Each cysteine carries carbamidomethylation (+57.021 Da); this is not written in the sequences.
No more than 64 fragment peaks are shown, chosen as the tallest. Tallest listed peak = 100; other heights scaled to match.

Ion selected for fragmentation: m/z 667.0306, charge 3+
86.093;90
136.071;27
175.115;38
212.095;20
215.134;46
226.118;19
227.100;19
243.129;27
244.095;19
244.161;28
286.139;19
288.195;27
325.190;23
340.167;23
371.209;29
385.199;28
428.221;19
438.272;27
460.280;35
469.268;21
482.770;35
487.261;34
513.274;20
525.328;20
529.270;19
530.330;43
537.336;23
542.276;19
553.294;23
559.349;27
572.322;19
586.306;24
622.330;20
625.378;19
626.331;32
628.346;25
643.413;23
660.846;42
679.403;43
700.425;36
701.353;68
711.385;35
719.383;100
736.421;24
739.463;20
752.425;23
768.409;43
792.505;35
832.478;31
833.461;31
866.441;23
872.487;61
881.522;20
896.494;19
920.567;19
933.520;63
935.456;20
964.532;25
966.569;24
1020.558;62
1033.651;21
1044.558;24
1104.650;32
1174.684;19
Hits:
* LEAIDPLNLSTICVATIR [90%]
Chemical formula: C87H151N23O28S; Calculated monoisotopic mass: 1998.0820 Da; Mass error: -6.0 ppm; Bond coverage: 8 of 17; Protein: MBT domain-containing protein 1 (MBTD1, Q05BQ5); Position in protein: 390-407; Residues the ladder does not order: L1-D5, P6-L7, N8-L9, A15-R18
Fragment ions:
m/z 460.280: y4
m/z 559.349: y5
m/z 719.383: y6
m/z 832.478: y7
m/z 933.520: y8
m/z 1020.558: y9
m/z 542.276: b5
m/z 752.425: b7

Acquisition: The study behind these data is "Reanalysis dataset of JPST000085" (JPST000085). The sample was sourced from Homo sapiens. Sample conditions: strain: 585A1 induced pluripotent stem cell line; material: cells. The protease used was trypsin. Mass spectrometer: TripleTOF 5600.